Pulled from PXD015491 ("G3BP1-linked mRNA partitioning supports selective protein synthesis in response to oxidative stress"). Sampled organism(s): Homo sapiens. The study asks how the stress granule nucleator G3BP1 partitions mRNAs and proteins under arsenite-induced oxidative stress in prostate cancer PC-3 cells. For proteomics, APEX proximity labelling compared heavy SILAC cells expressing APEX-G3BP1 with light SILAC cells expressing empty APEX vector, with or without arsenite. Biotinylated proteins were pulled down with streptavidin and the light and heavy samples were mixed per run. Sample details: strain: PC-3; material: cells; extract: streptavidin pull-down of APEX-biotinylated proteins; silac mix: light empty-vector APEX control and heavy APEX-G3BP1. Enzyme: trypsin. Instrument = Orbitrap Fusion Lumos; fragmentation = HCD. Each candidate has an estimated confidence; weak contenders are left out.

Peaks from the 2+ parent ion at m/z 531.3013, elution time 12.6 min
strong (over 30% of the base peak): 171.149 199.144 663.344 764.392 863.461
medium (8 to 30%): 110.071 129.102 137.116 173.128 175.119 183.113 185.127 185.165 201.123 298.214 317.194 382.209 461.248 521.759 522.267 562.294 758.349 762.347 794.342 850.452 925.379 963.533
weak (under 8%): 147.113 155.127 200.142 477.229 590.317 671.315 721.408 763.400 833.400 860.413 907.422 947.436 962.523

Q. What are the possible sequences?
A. VVVTTTSQAR
Probability correct: 99%
Could also be: none in contention

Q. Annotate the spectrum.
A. y8+ = 863.46, y7+ = 764.39, a2+ = 171.15, b2+ = 199.14, y6+ = 663.34, y5+ = 562.29, y1+ = 175.12, int. VT = 201.12, y4+ = 461.25, int. VT-H2O = 183.11, b3+ = 298.21, int. VT-CO = 173.13, y9+ = 962.52

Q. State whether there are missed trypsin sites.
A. Zero missed sites.

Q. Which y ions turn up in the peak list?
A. y1, y4, y5, y6, y7, y8 and y9.

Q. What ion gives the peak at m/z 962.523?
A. m/z 962.523 is identified as y9+, representing the last 9 residues (VVTTTSQAR), charge 1+.

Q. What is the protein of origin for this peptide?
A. 3'-5' exoribonuclease HELZ2 (HELZ2, Q9BYK8), residues 890 to 899.